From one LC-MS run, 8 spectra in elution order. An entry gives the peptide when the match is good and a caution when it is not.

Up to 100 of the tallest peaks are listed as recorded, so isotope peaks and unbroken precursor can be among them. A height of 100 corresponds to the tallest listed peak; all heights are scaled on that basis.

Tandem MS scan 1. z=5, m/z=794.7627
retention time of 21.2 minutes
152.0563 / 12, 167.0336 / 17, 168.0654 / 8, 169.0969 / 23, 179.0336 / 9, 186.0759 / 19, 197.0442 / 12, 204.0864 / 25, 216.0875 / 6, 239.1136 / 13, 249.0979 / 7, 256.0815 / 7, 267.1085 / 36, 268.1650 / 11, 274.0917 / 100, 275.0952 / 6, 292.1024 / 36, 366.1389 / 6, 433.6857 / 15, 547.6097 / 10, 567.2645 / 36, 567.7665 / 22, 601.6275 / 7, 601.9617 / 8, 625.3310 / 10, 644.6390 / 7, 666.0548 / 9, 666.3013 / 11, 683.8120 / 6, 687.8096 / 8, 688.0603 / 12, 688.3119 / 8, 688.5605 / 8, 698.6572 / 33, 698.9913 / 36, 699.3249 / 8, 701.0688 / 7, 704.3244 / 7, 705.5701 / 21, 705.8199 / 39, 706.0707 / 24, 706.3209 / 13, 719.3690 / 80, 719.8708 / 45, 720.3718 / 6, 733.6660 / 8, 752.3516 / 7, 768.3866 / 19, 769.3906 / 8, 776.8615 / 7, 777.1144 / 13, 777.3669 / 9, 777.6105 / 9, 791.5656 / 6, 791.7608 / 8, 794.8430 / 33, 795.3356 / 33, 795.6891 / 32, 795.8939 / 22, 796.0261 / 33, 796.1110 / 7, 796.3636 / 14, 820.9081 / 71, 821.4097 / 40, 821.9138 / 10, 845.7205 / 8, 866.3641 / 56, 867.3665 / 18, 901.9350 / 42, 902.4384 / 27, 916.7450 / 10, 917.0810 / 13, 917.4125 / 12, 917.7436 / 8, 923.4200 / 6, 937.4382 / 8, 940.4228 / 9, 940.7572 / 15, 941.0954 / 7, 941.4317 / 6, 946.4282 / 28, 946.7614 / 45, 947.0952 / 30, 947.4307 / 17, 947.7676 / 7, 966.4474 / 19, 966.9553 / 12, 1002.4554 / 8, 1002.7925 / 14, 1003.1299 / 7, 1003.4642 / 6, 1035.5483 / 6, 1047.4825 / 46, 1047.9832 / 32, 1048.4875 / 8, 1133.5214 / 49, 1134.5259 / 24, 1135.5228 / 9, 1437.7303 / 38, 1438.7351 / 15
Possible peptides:
1. HEPVQPSAHHSAEPAEAGKAETSEGSGSAPAVPEASAS[Phospho]PK (45%)
2. HEPVQPSAHHSAEPAEAGKAETSEGSGSAPAVPEAS[Phospho]ASPK (15%)
Peaks accounted for, assuming the first:
mz,ion
866.3641,y(8)
1133.5214,y(11)
946.7614,b(29)+++ M+1
267.1085,b(2)
567.2645,y(11)++
947.0952,b(29)+++ M+2
946.4282,b(29)+++
1134.5259,y(11) M+1
567.7665,y(11)++ M+1
966.4474,b(9)-NH3
768.3866,y(8)-H3PO4
867.3665,y(8) M+1
947.4307,b(29)+++ M+3
433.6857,y(8)++
1002.7925,b(31)+++ M+1
239.1136,a(2)
268.1650,internal-PAV
666.3013,y(14)-NH3++
1135.5228,y(11) M+2
769.3906,y(8)-H3PO4 M+1
845.7205,b(25)+++
1002.4554,b(31)+++
249.0979,b(2)-H2O
704.3244,b(13)++
1003.1299,b(31)+++ M+2
1035.5483,y(11)-H3PO4
1003.4642,b(31)+++ M+3

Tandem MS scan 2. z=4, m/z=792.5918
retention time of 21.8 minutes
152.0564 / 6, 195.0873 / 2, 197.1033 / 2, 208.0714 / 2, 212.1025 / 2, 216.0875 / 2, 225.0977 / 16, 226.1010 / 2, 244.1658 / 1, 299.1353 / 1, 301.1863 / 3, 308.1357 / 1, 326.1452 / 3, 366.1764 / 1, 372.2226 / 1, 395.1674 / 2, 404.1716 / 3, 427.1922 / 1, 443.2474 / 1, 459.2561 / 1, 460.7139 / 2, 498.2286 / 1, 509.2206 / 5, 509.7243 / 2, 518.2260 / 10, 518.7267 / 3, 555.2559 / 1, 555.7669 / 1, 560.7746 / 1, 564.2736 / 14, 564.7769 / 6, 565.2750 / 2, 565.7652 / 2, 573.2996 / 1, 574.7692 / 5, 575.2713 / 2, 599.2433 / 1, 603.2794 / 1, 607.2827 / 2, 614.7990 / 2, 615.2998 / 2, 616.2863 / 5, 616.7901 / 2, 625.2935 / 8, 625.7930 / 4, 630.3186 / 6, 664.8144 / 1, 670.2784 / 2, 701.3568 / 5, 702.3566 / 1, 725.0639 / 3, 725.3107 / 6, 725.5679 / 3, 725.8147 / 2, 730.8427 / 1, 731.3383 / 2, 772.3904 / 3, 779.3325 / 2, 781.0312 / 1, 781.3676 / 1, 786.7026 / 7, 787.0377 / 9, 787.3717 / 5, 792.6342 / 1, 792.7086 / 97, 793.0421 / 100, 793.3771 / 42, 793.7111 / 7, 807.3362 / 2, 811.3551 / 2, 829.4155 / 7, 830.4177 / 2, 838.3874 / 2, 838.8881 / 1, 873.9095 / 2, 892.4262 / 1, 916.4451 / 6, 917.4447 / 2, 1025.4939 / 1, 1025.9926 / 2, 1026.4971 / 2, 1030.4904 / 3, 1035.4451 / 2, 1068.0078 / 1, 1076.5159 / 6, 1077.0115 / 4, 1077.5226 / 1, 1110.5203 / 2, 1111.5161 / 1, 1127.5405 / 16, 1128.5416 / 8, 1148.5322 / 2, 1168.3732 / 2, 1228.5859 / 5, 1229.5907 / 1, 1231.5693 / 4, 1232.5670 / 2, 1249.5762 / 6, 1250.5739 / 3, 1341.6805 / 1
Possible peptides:
1. SHTSEGAHLDITPNSGAAGNS[Phospho]AGPKSM[Oxidation]EVSC[Carbamidomethyl] at M+2 (45%)
2. SHTSEGAHLDITPNSGAAGNS[Phospho]AGP[Oxidation]KSMEVSC[Carbamidomethyl] at M+2 (25%)
3. SHTSEGAHLDITPNSGAAGNSAGPKSM[Oxidation]EVS[Phospho]C[Carbamidomethyl] at M+2 (10%)
4. SHTSEGAHLDITPNSGAAGNSAGPKS[Phospho]M[Oxidation]EVSC[Carbamidomethyl] at M+2 (10%)
Peaks accounted for, assuming the first:
mz,ion
225.0977,b(2)
518.2260,b(10)++
625.2935,b(12)++
1249.5762,b(12)
574.7692,b(11)++
616.2863,b(12)-H2O++
509.2206,b(10)-H2O++
625.7930,b(12)++ M+1
1231.5693,b(12)-H2O
1250.5739,b(12) M+1
518.7267,b(10)++ M+1
404.1716,b(8)++
326.1452,b(3)
838.3874,b(17)++
616.7901,b(12)-H2O++ M+1
1148.5322,b(11)
395.1674,b(4)-H2O
575.2713,b(11)++ M+1
807.3362,b(8)
565.7652,b(11)-H2O++
1232.5670,b(12)-H2O M+1
873.9095,b(18)++
509.7243,b(10)-H2O++ M+1
460.7139,b(9)++
1035.4451,b(10)
197.1033,a(2)
670.2784,b(7)
226.1010,b(2) M+1
731.3383,b(14)++ M+1
299.1353,internal-PNS
366.1764,internal-HLD
664.8144,b(13)-H2O++
730.8427,b(14)++
308.1357,b(3)-H2O
427.1922,internal-PNSGA
838.8881,b(17)++ M+1
599.2433,b(6)
443.2474,internal-LDIT
498.2286,internal-PNSGAA

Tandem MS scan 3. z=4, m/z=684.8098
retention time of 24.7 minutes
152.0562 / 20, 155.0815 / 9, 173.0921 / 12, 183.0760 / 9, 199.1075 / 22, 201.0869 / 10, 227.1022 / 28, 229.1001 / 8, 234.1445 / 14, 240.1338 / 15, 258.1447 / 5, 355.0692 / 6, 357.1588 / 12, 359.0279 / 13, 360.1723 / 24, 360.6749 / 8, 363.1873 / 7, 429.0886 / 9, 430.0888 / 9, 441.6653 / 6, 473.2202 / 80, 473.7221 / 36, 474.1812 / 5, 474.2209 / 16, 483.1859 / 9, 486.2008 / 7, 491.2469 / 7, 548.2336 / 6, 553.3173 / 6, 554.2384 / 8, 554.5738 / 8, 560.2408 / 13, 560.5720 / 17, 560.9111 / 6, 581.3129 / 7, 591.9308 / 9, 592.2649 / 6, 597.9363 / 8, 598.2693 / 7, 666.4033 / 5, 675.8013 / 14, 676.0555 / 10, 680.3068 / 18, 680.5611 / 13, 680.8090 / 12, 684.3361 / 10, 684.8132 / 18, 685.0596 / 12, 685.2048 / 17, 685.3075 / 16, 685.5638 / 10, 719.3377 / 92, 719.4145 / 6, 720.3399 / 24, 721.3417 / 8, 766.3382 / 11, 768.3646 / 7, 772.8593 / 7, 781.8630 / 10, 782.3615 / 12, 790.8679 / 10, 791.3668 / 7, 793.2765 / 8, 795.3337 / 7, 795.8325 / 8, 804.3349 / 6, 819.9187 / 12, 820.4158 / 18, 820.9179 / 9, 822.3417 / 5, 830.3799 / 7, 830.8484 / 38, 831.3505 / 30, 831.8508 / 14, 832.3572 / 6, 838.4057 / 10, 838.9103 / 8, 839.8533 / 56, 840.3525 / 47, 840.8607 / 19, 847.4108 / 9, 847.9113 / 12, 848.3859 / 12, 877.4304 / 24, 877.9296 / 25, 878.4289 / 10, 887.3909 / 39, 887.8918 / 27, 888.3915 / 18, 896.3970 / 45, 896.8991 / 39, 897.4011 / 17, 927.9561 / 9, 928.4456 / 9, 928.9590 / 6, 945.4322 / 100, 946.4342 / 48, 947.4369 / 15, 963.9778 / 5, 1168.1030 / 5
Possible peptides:
1. EAEKS[Phospho]GEATDGARPQALPEPMQESK (95%)
Modifications: phosphorylation on S5 | Error: -0.3 ppm | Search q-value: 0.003
Peaks accounted for:
mz,ion
945.4322,y(8)
719.3377,y(6)
473.2202,y(8)++
839.8533,b(16)++
946.4342,y(8) M+1
840.3525,b(16)++ M+1
896.3970,b(17)++
887.3909,b(17)-H2O++
896.8991,b(17)++ M+1
830.8484,b(16)-H2O++
473.7221,y(8)++ M+1
831.3505,b(16)-H2O++ M+1
227.1022,internal-PE
887.8918,b(17)-H2O++ M+1
877.9296,y(16)++ M+1
720.3399,y(6) M+1
360.1723,y(6)++
877.4304,y(16)++
199.1075,internal-PE-CO
840.8607,b(16)++ M+2
684.8132,p++++
680.3068,p-H2O++++
888.3915,b(17)-H2O++ M+2
820.4158,y(15)++ M+1
560.5720,b(16)+++ M+1
897.4011,b(17)++ M+2
685.3075,p++++ M+2
474.2209,y(8)++ M+2
947.4369,y(8) M+2
240.1338,internal-EK-H2O
234.1445,y(2)
831.8508,b(16)-H2O++ M+2
680.5611,p-H2O++++ M+1
560.2408,b(16)+++
680.8090,p-H2O++++ M+2
848.3859,y(7)
685.0596,p++++ M+1
173.0921,a(2)
819.9187,y(15)++
847.9113,b(17)-H3PO4++ M+1
357.1588,b(7)-H3PO4++
201.0869,b(2)
878.4289,y(16)++ M+2
685.5638,p++++ M+3
790.8679,b(16)-H3PO4++
927.9561,y(17)++
847.4108,b(17)-H3PO4++
820.9179,y(15)++ M+2
483.1859,b(9)-H2O++
183.0760,b(2)-H2O
360.6749,y(6)++ M+1
721.3417,y(6) M+2
795.8325,b(15)-NH3++
229.1001,internal-PM
793.2765,b(7)-H2O
597.9363,b(17)+++
363.1873,y(3)
795.3337,b(15)-H2O++
486.2008,internal-EPMQ
491.2469,y(4)
598.2693,b(17)+++ M+1
791.3668,b(16)-H3PO4++ M+1
441.6653,b(8)++
560.9111,b(16)+++ M+2
832.3572,b(16)-H2O++ M+3
804.3349,b(15)++
258.1447,internal-EK

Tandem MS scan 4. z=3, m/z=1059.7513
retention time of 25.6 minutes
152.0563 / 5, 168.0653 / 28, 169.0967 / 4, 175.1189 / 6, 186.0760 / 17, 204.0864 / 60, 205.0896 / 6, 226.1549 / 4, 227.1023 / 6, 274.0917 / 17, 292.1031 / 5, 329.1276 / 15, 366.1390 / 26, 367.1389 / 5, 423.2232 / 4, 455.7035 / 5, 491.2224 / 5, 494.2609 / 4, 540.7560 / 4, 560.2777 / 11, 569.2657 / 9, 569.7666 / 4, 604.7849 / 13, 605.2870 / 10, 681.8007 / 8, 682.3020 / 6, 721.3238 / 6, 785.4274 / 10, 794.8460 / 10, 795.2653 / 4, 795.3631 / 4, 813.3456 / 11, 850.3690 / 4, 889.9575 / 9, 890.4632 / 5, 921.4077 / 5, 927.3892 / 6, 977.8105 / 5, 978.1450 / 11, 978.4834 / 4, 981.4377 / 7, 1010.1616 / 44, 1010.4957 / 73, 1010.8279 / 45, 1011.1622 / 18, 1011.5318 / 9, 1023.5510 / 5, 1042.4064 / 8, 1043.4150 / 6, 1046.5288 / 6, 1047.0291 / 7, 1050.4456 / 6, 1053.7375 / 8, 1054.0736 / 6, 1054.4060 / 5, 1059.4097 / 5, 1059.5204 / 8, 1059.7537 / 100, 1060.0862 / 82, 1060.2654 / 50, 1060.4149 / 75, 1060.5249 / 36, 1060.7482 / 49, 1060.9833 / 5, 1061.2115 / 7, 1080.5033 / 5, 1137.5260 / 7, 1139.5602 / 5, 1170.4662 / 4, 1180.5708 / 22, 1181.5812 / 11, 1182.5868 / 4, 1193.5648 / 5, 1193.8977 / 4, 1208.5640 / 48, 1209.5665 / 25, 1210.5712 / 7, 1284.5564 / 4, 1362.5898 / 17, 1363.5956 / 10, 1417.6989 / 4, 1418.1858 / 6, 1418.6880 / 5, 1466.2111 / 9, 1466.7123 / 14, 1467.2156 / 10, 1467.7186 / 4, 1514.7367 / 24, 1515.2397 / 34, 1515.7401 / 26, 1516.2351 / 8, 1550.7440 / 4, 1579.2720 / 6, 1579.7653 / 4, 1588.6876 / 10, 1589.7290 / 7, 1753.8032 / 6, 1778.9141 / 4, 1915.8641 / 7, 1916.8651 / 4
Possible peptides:
1. C[Carbamidomethyl]PAPGDTQHS[Phospho]EEAEPEPSQEAESGSWER (65%)
2. C[Carbamidomethyl]PAPGDT[Phospho]QHSEEAEPEPSQEAESGSWER (25%)
Peaks accounted for, assuming the first:
mz,ion
1059.7537,p+++
1060.0862,p+++ M+1
1060.4149,p+++ M+2
1060.7482,p+++ M+3
1362.5898,y(12)
329.1276,b(3)
794.8460,y(14)++
1588.6876,y(14)
1363.5956,y(12) M+1
681.8007,y(12)++
1053.7375,p-H2O+++
1050.4456,y(9)
1054.0736,p-H2O+++ M+1
682.3020,y(12)++ M+1
721.3238,y(6)
175.1189,y(1)
1054.4060,p-H2O+++ M+2
921.4077,y(8)
850.3690,y(7)

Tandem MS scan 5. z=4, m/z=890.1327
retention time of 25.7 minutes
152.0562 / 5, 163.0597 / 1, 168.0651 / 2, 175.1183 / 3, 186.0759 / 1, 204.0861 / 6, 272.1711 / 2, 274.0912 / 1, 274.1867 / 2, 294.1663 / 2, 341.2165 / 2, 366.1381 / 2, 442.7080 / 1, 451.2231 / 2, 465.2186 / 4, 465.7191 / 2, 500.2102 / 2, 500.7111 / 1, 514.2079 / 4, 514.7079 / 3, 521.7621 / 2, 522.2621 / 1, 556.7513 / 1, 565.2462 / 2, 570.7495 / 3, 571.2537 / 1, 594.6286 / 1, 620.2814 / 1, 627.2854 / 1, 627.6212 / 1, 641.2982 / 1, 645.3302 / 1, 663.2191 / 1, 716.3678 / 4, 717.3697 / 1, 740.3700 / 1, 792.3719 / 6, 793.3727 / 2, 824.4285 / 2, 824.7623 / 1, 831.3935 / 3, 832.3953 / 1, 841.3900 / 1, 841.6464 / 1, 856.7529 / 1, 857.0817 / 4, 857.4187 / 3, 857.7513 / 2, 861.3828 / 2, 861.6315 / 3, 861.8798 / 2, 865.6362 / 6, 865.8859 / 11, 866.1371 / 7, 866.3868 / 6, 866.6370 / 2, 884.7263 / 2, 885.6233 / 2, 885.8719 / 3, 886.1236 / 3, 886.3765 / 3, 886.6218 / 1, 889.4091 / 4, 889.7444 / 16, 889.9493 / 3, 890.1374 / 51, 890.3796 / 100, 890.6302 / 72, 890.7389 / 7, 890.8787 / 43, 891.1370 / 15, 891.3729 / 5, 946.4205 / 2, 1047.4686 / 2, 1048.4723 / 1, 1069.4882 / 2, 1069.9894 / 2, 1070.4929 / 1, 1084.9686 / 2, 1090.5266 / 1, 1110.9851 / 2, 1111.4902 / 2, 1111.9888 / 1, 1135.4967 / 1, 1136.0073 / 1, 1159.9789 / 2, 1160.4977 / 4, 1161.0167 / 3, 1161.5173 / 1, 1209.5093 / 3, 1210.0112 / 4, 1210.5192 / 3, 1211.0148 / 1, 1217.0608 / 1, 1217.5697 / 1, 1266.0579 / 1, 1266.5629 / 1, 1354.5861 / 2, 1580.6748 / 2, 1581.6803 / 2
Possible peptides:
1. RHS[Phospho]SDINHLVTQGRES[Phospho]PEGSYTDDANQEVR (65%)
2. RHSS[Phospho]DINHLVTQGRES[Phospho]PEGSYTDDANQEVR (25%)
Peaks accounted for, assuming the first:
mz,ion
865.8859,p-H3PO4++++ M+1
866.1371,p-H3PO4++++ M+2
865.6362,p-H3PO4++++
866.3868,p-H3PO4++++ M+3
792.3719,b(7)-H3PO4
514.2079,b(8)++
716.3678,y(6)
1210.0112,y(21)++ M+1
465.2186,b(8)-H3PO4++
1209.5093,y(21)++
885.8719,p-NH3++++
886.1236,p-NH3++++ M+1
831.3935,y(7)
175.1183,y(1)
886.3765,p-NH3++++ M+2
570.7495,b(9)++
514.7079,b(8)++ M+1
1210.5192,y(21)++ M+2
946.4205,y(8)
565.2462,b(5)-H3PO4
1580.6748,y(14)
294.1663,b(2)
1111.4902,y(20)-H3PO4++ M+1
793.3727,b(7)-H3PO4 M+1
1047.4686,y(9)
1110.9851,y(20)-H3PO4++
1581.6803,y(14) M+1
274.1867,y(2)
885.6233,p-H2O++++
1159.9789,y(20)++
1354.5861,y(12)
521.7621,b(9)-H3PO4++
465.7191,b(8)-H3PO4++ M+1
886.6218,p-NH3++++ M+3
832.3953,y(7) M+1
1217.0608,y(22)-H3PO4++
663.2191,b(5)
571.2537,b(9)++ M+1
620.2814,b(10)++
522.2621,b(9)-H3PO4++ M+1
717.3697,y(6) M+1
1048.4723,y(9) M+1
841.3900,b(14)++
1111.9888,y(20)-H3PO4++ M+2
1211.0148,y(21)++ M+3
1266.5629,y(22)++ M+1
1266.0579,y(22)++
1217.5697,y(22)-H3PO4++ M+1
645.3302,y(5)

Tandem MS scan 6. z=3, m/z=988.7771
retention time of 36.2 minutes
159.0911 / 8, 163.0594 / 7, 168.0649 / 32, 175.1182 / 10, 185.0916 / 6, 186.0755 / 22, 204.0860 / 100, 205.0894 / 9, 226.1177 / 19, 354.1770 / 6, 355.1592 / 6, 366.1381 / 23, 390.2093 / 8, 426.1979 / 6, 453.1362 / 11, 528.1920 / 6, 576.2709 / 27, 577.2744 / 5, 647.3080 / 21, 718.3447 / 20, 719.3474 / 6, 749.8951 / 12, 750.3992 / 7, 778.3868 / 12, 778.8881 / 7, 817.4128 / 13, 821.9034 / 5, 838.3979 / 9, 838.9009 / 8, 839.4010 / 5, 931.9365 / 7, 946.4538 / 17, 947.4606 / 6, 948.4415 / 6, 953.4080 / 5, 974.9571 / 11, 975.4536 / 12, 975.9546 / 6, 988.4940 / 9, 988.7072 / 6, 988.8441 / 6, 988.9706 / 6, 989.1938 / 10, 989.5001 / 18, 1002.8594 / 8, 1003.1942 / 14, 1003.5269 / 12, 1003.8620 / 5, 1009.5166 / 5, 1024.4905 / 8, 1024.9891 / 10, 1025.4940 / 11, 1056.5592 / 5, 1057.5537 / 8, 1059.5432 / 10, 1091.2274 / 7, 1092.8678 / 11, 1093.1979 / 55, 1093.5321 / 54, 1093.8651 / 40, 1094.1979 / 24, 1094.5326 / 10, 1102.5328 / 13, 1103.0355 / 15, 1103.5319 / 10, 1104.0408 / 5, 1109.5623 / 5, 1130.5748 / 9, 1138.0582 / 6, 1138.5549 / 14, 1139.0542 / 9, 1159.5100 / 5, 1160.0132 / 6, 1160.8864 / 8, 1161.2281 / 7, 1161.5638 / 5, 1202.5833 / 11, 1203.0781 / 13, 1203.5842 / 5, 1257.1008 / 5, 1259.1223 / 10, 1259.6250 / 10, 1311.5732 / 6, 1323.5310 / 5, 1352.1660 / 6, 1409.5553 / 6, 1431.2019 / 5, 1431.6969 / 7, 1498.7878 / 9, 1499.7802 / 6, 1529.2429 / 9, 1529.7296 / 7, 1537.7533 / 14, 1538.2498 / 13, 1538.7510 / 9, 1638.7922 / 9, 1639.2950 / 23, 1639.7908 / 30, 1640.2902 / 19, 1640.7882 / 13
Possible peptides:
1. VS[Phospho]GEPQQSGDGSLSPQAEAIEVAAGESAGR (95%)
Modifications: phosphorylation on S2 | Error: -1.7 ppm | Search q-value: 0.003
Peaks accounted for:
mz,ion
576.2709,y(6)
647.3080,y(7)
718.3447,y(8)
226.1177,b(3)-H3PO4
946.4538,y(10)
1537.7533,y(16)-H2O
817.4128,y(9)
778.3868,y(16)++
453.1362,b(4)
1059.5432,y(11)
175.1182,y(1)
1538.7510,y(16)-H2O M+1
1130.5748,y(12)
390.2093,y(4)
778.8881,y(16)++ M+1
947.4606,y(10) M+1
1311.5732,b(14)-H3PO4
355.1592,b(4)-H3PO4
719.3474,y(8) M+1
354.1770,internal-PQQ
426.1979,internal-PQAE
1409.5553,b(14)
577.2744,y(6) M+1
821.9034,y(17)++

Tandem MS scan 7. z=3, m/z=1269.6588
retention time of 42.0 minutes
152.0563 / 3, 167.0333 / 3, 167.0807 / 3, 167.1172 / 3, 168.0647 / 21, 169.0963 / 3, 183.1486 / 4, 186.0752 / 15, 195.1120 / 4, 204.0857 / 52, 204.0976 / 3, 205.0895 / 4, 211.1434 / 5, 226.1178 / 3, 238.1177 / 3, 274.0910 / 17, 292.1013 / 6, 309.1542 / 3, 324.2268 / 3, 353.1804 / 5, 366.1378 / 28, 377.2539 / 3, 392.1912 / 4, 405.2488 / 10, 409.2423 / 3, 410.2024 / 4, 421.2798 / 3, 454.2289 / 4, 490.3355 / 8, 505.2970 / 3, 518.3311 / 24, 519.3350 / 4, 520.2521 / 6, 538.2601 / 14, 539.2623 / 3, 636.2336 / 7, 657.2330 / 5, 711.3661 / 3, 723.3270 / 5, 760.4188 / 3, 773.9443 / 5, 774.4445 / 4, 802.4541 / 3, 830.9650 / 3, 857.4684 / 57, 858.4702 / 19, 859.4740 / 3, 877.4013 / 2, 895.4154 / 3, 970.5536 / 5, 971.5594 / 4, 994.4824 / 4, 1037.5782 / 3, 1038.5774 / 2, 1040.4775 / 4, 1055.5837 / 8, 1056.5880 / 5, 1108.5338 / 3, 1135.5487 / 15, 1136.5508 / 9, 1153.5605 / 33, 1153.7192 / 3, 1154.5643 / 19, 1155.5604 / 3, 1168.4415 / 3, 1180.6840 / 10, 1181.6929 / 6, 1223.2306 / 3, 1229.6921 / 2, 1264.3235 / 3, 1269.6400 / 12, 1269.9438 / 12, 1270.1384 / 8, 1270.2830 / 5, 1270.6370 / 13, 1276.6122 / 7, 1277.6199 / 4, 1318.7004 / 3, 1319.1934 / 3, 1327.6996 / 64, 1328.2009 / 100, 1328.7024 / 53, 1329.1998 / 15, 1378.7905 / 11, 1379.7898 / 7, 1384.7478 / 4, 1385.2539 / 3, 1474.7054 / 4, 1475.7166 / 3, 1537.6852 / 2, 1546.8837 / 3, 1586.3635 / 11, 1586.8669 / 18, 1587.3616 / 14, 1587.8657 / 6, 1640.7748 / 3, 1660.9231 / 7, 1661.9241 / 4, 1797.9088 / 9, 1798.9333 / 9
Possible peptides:
1. AS[Phospho]PATQPPPLLPPSATGPDATVGGPAPTPLLPPSATASVK (75%)
2. ASPAT[Phospho]QPPPLLPPSATGPDATVGGPAPTPLLPPSATASVK (10%)
Peaks accounted for, assuming the first:
mz,ion
1328.2009,y(29)++ M+1
1327.6996,y(29)++
857.4684,y(9)
1328.7024,y(29)++ M+2
1153.5605,b(11)
518.3311,internal-PPPLL
1154.5643,b(11) M+1
858.4702,y(9) M+1
1586.8669,y(34)++ M+1
1329.1998,y(29)++ M+3
1135.5487,b(11)-H2O
538.2601,b(6)-H3PO4
1587.3616,y(34)++ M+2
1586.3635,y(34)++
1378.7905,y(14)
405.2488,internal-PPPL
1180.6840,y(12)
1136.5508,b(11)-H2O M+1
1055.5837,b(11)-H3PO4
636.2336,b(6)
1379.7898,y(14) M+1
1660.9231,y(18)
1587.8657,y(34)++ M+3
1181.6929,y(12) M+1
1056.5880,b(11)-H3PO4 M+1
211.1434,internal-PL
353.1804,internal-PPSA
773.9443,y(16)++
970.5536,y(10)
971.5594,y(10) M+1
410.2024,b(5)-H3PO4
1661.9241,y(18) M+1
183.1486,internal-PL-CO
454.2289,internal-PPSAT
195.1120,internal-PP
1040.4775,b(10)
774.4445,y(16)++ M+1
519.3350,internal-PPPLL M+1
760.4188,y(8)
1319.1934,y(29)-H2O++ M+1
421.2798,internal-PPLL
1318.7004,y(29)-H2O++
539.2623,b(6)-H3PO4 M+1
505.2970,y(5)
309.1542,b(4)-H3PO4
169.0963,internal-PA
1155.5604,b(11) M+2
830.9650,y(18)++
1546.8837,y(16)
226.1178,internal-QP
324.2268,internal-PLL
238.1177,b(3)-H3PO4
409.2423,internal-PTPL
167.1172,internal-PP-CO
802.4541,y(17)++
859.4740,y(9) M+2

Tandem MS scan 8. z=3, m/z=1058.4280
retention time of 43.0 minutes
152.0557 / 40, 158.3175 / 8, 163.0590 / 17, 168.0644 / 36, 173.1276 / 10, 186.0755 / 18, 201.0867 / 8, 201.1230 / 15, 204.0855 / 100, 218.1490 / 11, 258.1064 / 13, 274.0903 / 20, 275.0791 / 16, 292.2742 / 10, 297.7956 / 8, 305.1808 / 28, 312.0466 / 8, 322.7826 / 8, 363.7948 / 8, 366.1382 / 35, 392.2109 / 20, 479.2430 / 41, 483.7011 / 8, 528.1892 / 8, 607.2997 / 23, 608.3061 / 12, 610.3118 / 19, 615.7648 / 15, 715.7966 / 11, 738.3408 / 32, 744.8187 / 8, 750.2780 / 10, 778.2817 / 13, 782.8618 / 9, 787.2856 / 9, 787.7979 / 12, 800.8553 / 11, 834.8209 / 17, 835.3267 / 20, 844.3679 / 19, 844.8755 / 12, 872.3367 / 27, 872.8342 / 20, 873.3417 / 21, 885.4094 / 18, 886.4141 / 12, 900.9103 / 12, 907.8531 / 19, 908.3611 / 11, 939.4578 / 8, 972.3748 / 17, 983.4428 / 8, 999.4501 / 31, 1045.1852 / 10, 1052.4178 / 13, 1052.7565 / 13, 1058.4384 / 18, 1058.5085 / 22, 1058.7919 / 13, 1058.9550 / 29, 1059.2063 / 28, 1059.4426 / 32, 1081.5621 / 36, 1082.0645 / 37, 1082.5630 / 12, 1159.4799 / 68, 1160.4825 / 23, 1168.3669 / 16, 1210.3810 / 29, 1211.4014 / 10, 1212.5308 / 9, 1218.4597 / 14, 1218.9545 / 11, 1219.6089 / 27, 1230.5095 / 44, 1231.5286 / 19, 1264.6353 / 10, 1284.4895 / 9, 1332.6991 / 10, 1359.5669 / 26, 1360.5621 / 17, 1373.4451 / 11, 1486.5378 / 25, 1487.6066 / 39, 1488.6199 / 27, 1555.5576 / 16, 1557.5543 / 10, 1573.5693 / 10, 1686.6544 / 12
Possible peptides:
1. GTGAGGDS[Phospho]GPEEDYLSLGAEAC[Carbamidomethyl]NFMQSSSAK (45%)
2. GTGAGGDSGPEEDY[Phospho]LSLGAEAC[Carbamidomethyl]NFMQSSSAK (35%)
3. GT[Phospho]GAGGDSGPEEDYLSLGAEAC[Carbamidomethyl]NFMQSSSAK (15%)
Peaks accounted for, assuming the first:
mz,ion
1159.4799,y(10)
1230.5095,y(11)
479.2430,y(5)
1487.6066,y(14)
738.3408,y(7)
999.4501,y(9)
1210.3810,b(13)
305.1808,y(3)
1488.6199,y(14) M+1
1359.5669,y(12)
1486.5378,b(15)
1160.4825,y(10) M+1
607.2997,y(6)
392.2109,y(4)
844.3679,y(16)++
885.4094,y(8)
1360.5621,y(12) M+1
1555.5576,b(16)-H2O
275.0791,internal-C[Carbamidomethyl]N
201.1230,y(2)-NH3
615.7648,y(11)++
258.1064,internal-GAE
1052.4178,p-H2O+++
1052.7565,p-H2O+++ M+1
608.3061,y(6) M+1
886.4141,y(8) M+1
844.8755,y(16)++ M+1
900.9103,y(17)++
1686.6544,b(17)
800.8553,y(15)++
218.1490,y(2)
715.7966,y(13)++
1373.4451,b(14)
1573.5693,b(16)
201.0867,internal-AE

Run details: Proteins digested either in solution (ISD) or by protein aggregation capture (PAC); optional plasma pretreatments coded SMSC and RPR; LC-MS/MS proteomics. The enzyme used for digestion was trypsin. How were the ions fragmented? By HCD.